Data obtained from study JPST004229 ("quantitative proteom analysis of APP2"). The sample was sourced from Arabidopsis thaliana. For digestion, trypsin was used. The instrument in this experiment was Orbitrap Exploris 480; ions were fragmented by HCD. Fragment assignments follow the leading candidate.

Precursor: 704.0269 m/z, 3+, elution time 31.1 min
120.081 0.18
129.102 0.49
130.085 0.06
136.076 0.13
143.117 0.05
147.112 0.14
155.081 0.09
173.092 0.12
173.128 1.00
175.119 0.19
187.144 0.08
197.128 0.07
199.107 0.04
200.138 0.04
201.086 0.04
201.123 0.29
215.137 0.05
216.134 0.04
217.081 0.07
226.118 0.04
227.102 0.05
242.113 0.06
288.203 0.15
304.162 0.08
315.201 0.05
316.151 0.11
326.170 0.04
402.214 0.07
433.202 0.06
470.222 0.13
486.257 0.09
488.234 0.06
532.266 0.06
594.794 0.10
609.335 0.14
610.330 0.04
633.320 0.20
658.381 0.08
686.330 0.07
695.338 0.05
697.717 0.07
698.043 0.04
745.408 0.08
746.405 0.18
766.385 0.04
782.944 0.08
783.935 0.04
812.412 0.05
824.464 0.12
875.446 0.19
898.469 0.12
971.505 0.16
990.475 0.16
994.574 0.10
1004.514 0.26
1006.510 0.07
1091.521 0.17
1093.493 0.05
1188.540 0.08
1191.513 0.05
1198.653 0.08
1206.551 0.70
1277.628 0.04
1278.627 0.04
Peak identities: 129.102 is y1-H2O, 971.505 is y9, 147.112 is y1, 898.469 is b9, 486.257 is y9(2+), 745.408 is y7, 658.381 is y6, 130.085 is y1-NH3, 315.201 is y3-H2O, 216.134 is y2-H2O, 199.107 is b4-NH3(2+), 766.385 is b16-H2O(2+)
Possible identities:
1) KLGDPTATNPGSPESPVEVSK	good
Molecular formula: C90H148N24O34; Theoretical neutral mass: 2109.0590 Da; Precursor error: -0.1 ppm; Observed mass: 2109.059 Da; Order taken from the database: K1-N9, P10-S12, P13-E14, P16-S20
Apparently also in the isolation window: TVDTDELTVEER, 2+, precursor 703.84. Ions: 175.119 is y1, 201.123 is b2, 304.162 is y2, 316.151 is b3, 433.202 is y3, 633.320 is y5, 746.405 is y6, 875.446 is y7, 990.475 is y8, 1091.521 is y9, 1206.551 is y10